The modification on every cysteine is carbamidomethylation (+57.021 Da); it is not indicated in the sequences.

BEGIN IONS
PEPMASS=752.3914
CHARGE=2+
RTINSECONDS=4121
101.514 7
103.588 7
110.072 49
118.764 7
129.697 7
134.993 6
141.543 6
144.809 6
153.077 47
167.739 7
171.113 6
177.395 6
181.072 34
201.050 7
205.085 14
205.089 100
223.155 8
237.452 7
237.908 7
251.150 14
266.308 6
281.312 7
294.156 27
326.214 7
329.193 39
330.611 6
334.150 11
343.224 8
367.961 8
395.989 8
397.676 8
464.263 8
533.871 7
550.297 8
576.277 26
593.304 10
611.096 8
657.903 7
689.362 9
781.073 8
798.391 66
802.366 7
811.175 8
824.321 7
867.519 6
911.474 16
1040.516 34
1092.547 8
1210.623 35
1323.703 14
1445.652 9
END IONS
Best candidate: (carb)-HLGLEIPAWDGPR (almost certain)
Elemental formula: C68H102N20O19 | Monoisotopic mass: 1502.7630 Da | Error: +3.5 ppm | From protein: NAD-dependent protein deacylase sirtuin-6 (SIRT6, Q8N6T7) | Taxon: Homo sapiens | Precursor neutral mass: 1502.768 Da
Peak assignments: 329.193 y3, 798.391 y7, 911.474 y8, 1040.516 y9, 1210.623 y11, 1323.703 y12, 181.072 b1, 294.156 b2, 464.263 b4, 593.304 b5, 153.077 a1, 171.113 int. LG, 110.072 H immonium

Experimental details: Taxon: Homo sapiens. For digestion, trypsin was used. The technique used to fragment the peptides was HCD.